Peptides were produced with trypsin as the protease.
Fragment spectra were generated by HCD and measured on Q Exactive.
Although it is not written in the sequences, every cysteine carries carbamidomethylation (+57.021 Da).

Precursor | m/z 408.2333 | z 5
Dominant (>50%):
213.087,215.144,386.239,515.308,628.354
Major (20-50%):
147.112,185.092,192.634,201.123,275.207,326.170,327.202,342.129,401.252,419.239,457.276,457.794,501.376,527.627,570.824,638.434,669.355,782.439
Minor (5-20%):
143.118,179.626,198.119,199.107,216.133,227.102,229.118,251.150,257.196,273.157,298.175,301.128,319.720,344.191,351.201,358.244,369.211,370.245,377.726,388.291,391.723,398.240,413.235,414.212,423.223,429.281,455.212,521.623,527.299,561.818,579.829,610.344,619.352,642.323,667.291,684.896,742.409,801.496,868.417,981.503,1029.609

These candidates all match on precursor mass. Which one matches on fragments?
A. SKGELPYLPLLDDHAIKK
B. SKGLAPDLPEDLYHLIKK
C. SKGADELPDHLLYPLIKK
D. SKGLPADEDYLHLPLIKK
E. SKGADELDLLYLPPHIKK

Option B. Matched fragment ions of the b and y series: 5 for A, 24 for B, 7 for C, 10 for D and 6 for E.

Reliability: 99%
What each peak is:
147.11 → y1
275.21 → y2
388.29 → y3
501.38 → y4
638.43 → y5
319.72 → y5++
801.50 → y6
401.25 → y6++
457.79 → y7++
1029.61 → y8
515.31 → y8++
579.83 → y9++
628.35 → y10++
419.24 → y10+++
684.90 → y11++
742.41 → y12++
527.63 → y13+++
216.13 → b2
273.16 → b3
386.24 → b4
457.28 → b5
669.36 → b7
782.44 → b8
391.72 → b8++
257.20 → y2-H2O
570.82 → y9-H2O++
619.35 → y10-H2O++
199.11 → b2-NH3
369.21 → b4-NH3
358.24 → a4
429.28 → a5
185.09 → int PD-CO
201.12 → int DL-CO
213.09 → int PD
227.10 → int PE
229.12 → int DL
251.15 → int HL
301.13 → int YH
326.17 → int PDL
342.13 → int PED
370.25 → int KGLA
414.21 → int LYH
423.22 → int PDLP
455.21 → int DLPE
527.30 → int LYHL
667.29 → int PDLPED